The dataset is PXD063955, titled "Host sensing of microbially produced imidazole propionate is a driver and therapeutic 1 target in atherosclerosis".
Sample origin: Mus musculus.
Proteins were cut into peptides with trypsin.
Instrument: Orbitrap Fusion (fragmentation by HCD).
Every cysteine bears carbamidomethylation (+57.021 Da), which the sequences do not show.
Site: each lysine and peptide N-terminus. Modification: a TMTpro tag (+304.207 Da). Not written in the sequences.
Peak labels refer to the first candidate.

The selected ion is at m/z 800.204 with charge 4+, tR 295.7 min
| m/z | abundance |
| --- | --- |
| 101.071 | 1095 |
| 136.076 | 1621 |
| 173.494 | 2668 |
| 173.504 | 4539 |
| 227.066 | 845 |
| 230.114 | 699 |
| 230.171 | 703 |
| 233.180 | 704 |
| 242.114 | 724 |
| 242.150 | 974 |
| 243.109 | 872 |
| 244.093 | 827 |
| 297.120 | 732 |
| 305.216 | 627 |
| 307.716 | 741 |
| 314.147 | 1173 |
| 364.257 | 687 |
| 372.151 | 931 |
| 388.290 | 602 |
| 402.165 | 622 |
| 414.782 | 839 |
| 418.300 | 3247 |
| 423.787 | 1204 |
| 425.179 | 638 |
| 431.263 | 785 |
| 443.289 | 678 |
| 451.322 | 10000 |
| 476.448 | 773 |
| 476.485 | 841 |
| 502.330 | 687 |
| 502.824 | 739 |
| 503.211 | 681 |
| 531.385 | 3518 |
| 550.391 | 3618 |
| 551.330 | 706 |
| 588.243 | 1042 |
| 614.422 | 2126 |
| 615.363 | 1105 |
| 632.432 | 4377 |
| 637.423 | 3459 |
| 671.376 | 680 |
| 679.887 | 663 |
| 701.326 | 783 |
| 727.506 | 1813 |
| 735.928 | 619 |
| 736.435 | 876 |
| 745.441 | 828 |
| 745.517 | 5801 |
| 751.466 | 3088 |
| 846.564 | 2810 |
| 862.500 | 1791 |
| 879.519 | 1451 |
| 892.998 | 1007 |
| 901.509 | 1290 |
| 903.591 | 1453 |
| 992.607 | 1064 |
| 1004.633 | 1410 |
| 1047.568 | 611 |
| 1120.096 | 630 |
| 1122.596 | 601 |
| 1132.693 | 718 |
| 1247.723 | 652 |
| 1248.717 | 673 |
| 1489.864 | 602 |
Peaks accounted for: 451.322 y1 +K | 550.391 y2 +V | 637.423 y3 +S | 751.466 y4 +N | 879.519 y5 +Q | 992.607 y6 +L | 418.300 b1 +I | 531.385 b2 +I | 632.432 b3 +T | 745.517 b4 +I | 846.564 b5 +T | 903.591 b6 +G | 1004.633 b7 +T | 1132.693 b8 +Q | 1247.723 b9 +D | 862.500 y5-17 | 431.263 y5-18^2 | 614.422 b3-18 | 727.506 b4-18 | 230.114 int TQ | 242.150 int QI | 243.109 int QN | 244.093 int QD | 314.147 int QNA | 372.151 int QDQ | 402.165 int GTQD | 101.071 imm. Q | 136.076 imm. Y | 305.216 cleaved tag | 1248.717 b9 13C
Candidates:
- IITITGTQDQIQNAQYLLQNSVK (99%)
Formula: C129[13C]14H239N33[15N]4O44
Calculated mass: 3196.7953 Da
Explained intensity: 66%
Cleavages seen: 15 of 22
Protein's organism: Mus musculus
Observed mass: 3196.787 Da
Stretches of unproven order: Q10-L17